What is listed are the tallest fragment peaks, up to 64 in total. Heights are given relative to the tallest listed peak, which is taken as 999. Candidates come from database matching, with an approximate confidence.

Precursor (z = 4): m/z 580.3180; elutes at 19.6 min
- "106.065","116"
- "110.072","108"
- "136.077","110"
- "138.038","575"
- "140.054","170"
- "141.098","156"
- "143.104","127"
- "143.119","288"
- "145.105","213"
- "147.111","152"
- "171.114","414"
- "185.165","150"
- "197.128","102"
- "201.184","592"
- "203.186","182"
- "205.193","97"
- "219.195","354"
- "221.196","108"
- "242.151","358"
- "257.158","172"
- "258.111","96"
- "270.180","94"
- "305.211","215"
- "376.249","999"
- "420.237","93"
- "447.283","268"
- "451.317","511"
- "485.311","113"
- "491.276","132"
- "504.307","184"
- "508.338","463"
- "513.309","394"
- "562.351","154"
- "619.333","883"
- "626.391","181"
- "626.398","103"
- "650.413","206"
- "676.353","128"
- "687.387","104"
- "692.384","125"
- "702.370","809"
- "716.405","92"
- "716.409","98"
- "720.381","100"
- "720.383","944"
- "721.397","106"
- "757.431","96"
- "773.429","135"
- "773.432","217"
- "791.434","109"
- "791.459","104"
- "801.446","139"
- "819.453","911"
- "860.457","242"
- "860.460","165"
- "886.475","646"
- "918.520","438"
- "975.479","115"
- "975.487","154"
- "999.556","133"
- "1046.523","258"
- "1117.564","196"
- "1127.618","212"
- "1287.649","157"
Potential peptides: {"(+304.21)-AHIMEIQVNGGTIAQK(+304.21)": 0.70, "(+304.21)-AHLMEIQVNGGTIAQK(+304.21)": 0.30}
These differ only by I and L, which have the same mass.
Precursor neutral mass: 2317.243 Da
Interpreted peaks (first sequence): 110.07 [immonium H]; 257.16 [b2^2+]; 305.21 [whole tag]; 376.25 [b1]; 451.32 [y1]; 485.31 [a2]; 491.28 [b6-18^2+]; 513.31 [b2]; 562.35 [y2-17]; 626.39 [b3]; 650.41 [y3]; 757.43 [b4]; 886.48 [b5]; 999.56 [b6]; 1127.62 [b7]

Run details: The sample under study is from Arachis hypogaea. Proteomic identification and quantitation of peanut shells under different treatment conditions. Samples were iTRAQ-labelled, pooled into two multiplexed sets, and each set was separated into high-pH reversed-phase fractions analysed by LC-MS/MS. Cleaved with trypsin. Spectrometer: TripleTOF 5600.